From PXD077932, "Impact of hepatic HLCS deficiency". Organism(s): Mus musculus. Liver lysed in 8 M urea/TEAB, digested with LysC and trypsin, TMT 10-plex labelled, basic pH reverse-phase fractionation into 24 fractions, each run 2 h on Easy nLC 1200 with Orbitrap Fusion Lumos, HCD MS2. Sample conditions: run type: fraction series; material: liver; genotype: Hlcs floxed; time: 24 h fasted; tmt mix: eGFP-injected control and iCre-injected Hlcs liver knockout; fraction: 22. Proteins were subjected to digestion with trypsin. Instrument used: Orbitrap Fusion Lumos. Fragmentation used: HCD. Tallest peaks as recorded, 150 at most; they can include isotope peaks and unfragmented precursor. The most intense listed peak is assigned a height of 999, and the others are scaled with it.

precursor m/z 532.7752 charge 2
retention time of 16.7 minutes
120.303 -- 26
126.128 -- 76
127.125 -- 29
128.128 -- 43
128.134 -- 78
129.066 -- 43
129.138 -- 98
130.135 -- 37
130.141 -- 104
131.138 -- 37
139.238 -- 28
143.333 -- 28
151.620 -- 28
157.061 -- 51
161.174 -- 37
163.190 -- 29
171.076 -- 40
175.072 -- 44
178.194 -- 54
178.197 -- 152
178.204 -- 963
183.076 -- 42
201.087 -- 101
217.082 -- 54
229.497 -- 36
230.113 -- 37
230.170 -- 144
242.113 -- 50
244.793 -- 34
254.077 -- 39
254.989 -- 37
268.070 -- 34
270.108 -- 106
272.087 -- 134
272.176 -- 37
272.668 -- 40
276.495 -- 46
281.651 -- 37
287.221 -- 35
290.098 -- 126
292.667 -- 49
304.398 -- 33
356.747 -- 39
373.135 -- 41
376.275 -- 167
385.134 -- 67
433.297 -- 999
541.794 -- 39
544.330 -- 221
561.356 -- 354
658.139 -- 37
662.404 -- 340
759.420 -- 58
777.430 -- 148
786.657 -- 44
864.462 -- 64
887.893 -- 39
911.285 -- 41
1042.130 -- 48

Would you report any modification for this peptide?
Reportable modification: yes; acetylation on the N-terminus and a TMT 6/10/11-plex tag on K8.

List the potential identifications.
[Acetyl]-ASSDTQGK[TMT6plex], firm

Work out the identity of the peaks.
* 126.128 = reporter ion
* 127.125 = reporter ion
* 128.128 = reporter ion
* 128.134 = reporter ion
* 129.138 = reporter ion
* 130.135 = reporter ion
* 130.141 = reporter ion
* 131.138 = reporter ion
* 157.061 = internal SS-H2O
* 175.072 = internal SS
* 183.076 = b2-H2O
* 201.087 = b2
* 217.082 = internal DT
* 230.113 = internal TQ
* 230.170 = whole tag
* 270.108 = b3-H2O
* 272.087 = internal SSD-H2O
* 290.098 = internal SSD
* 376.275 = y1
* 385.134 = b4-H2O
* 433.297 = y2
* 544.330 = y3-NH3
* 561.356 = y3
* 662.404 = y4
* 759.420 = y5-H2O
* 777.430 = y5
* 864.462 = y6

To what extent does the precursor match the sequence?
By calculation the m/z is 532.7747, which means an error of +0.9 ppm.

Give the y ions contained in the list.
y1, y2, y3, y4, y5 and y6.

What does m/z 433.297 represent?
The peak at m/z 433.297 is y2: the last 2 residues (GK), charge 1+.